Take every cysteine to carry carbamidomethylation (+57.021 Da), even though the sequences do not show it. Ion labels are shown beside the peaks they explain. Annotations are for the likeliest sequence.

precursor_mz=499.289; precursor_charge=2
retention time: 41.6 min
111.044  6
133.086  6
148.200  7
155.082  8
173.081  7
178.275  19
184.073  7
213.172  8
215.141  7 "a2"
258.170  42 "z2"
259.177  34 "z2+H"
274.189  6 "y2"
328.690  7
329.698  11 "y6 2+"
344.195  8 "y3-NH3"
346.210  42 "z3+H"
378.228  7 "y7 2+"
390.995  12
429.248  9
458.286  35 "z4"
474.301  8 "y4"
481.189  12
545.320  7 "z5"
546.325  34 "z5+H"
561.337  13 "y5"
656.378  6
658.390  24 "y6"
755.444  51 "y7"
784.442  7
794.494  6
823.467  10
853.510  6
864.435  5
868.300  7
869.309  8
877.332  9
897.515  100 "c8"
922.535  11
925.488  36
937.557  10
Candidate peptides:
1) EIPPSISRV (prob. 0.99)
PTMs: none; Molecular formula: C44H76N12O14; Theoretical neutral mass: 996.5604 Da; Bonds covered: 6 of 8; Species: Homo sapiens; Observed mass: 996.563 Da; Residues whose order the peaks leave open: E1-I2, I6-S7

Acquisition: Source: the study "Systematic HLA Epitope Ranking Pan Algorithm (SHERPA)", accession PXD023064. Sample species: Homo sapiens. Digestion: none; peptides measured without protease treatment. These are EThcD spectra acquired on Orbitrap Fusion Lumos.